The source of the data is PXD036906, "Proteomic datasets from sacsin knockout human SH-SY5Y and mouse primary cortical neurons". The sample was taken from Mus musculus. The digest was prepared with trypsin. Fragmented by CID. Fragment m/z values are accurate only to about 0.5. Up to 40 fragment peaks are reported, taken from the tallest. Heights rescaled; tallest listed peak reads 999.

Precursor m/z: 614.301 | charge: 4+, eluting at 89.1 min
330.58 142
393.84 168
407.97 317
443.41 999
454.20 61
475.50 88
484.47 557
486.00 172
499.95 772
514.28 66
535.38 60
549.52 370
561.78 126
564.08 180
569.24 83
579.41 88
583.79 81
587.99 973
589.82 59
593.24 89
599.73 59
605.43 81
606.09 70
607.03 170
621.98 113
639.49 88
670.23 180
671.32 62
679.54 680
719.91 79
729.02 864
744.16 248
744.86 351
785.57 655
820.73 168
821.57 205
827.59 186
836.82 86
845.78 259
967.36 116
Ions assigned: 454.20: y4, 569.24: y5 +D, 670.23: y6 +T, 967.36: y9 +PSL, 484.47: y9^2, 621.98: y11^2 +C[Carbamidomethyl]D, 679.54: y12^2 +D, 729.02: y13^2 +V, 785.57: y14^2 +L, 820.73: y15^2 +A, 514.28: b2 +[TMT6plex]-FH, 407.97: b5^2 +GGW, 443.41: b6^2 +A, 499.95: b7^2 +L, 549.52: b8^2 +V, 607.03: b9^2 +D, 744.16: b11^2 +C[Carbamidomethyl]D, 836.82: b13^2 +PS, 719.91: y13-H2O^2, 827.59: b13-H2O^2, 671.32: y6 M+1
Peptide: [TMT6plex]-FHGGWALVDC[Carbamidomethyl]DPSLTDAAHR [high]
Modified residues: a TMT 6/10/11-plex tag on the N-terminus and carbamidomethylation on C10 | Theoretical neutral mass: 2453.1749 Da | Share of listed intensity explained: 67% | Cleavages seen: 11 of 19 | Neutral mass: 2453.175 Da | Stretches of unproven order: F1-H2, G3-W5, C10-D11, P12-S13, A17-R20